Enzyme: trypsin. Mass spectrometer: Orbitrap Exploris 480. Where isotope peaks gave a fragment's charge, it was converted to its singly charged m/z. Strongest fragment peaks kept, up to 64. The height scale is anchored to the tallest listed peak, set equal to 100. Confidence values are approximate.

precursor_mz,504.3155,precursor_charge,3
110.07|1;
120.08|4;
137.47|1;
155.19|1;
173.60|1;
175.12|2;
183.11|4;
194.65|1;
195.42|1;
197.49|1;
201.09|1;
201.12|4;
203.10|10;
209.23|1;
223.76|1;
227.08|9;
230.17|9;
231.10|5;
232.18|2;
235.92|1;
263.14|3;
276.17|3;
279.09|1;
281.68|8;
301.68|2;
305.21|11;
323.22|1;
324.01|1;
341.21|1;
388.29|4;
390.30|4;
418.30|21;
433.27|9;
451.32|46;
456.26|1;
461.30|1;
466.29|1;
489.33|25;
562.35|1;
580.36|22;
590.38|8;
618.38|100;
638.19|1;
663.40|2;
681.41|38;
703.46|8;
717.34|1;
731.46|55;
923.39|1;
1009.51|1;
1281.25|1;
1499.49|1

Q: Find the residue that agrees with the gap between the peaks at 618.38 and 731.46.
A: Taking the difference yields 113.08, in agreement with leucine or isoleucine (L/I), residue mass 113.08.

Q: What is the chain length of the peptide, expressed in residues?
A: 8 amino acid residues.

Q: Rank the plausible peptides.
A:
1. (+304.21)-IAELVTEK(+304.21) [99%]

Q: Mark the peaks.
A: internal-VT-H2O (183.11) | internal-AE (201.09) | internal-VT (201.12) | internal-TE-CO (203.10) | internal-TE (231.10) | y2-H2O^2 (281.68) | tag ion (305.21) | y3^2 (341.21) | a1 (390.30) | b1 (418.30) | y1 (451.32) | b2 (489.33) | y2-H2O (562.35) | y2 (580.36) | a3 (590.38) | b3 (618.38) | y3-H2O (663.40) | y3 (681.41) | a4 (703.46) | b4 (731.46)

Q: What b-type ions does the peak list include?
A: b1, b2, b3 and b4.

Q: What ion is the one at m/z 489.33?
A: Peak m/z 489.33 -> b2: the first 2 residues (IA), charge 1+.

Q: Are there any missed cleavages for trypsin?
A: It has none.

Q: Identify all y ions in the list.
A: y1, y2 and y3.